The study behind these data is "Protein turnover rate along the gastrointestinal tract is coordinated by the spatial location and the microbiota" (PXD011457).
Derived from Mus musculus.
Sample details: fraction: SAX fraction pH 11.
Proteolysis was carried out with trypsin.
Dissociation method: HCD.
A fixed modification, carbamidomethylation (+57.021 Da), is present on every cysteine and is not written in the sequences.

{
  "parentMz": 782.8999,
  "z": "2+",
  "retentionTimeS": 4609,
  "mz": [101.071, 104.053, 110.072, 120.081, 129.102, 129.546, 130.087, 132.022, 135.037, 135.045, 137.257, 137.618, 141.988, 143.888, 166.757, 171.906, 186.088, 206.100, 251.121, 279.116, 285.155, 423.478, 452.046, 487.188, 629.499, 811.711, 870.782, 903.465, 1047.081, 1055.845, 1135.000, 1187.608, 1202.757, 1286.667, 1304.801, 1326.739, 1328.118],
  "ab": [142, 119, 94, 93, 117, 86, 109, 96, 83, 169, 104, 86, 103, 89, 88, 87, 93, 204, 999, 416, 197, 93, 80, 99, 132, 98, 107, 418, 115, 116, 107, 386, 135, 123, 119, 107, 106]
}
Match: MFVGQVPRTWSEK, 90%
Intensity explained: 54% | Backbone bonds with an ion: 3 of 12 | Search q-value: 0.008 | Species: Mus musculus | Residues whose order the peaks leave open: M1-F2, G4-V6, P7-K13
Ion assignments: a2 at 251.121 | y7 at 903.465 | b2 at 279.116 | y10 at 1187.608 | int. VGQ at 285.155 | immonium Q at 101.071 | y11 at 1286.667 | immonium M at 104.053 | y1-H2O at 129.102 | y1-NH3 at 130.087 | int. GQ at 186.088 | immonium F at 120.081